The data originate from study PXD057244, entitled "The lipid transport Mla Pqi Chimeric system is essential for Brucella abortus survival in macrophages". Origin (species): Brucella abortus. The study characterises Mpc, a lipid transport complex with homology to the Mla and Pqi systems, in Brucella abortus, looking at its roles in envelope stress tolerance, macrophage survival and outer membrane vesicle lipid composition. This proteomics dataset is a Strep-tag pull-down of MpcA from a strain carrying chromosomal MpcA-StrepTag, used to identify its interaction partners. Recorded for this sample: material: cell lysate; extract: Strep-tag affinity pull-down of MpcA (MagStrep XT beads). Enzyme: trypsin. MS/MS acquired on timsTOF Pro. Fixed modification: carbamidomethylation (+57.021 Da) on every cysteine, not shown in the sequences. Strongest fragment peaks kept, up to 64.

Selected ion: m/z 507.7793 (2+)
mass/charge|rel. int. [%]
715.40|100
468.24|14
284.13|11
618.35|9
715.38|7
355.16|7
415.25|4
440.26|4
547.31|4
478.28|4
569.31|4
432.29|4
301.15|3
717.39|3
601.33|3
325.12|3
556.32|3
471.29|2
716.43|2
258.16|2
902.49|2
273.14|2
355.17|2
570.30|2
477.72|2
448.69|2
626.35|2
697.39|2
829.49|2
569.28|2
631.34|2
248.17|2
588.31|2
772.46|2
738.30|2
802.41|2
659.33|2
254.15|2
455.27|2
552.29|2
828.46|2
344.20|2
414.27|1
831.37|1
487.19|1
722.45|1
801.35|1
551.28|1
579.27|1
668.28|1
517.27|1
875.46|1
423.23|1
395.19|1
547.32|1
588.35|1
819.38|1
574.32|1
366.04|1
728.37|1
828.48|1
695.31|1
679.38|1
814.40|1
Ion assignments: y4 (432.29); y5 +D (547.31); y6 +A (618.35); y7 +P (715.40); y8 +L (828.48); b5 (468.24); y4-H2O (414.27); y7-H2O (697.39); int. PAD (284.13)
Call: DALPADALTK (99%)
Modified residues: none; Formula: C44H75N11O16; Share of listed intensity explained: 56%; Backbone bonds with an ion: 5 of 9; Taxon: Brucella abortus; Precursor neutral mass: 1013.544 Da; Order taken from the database: D1-A2, A7-K10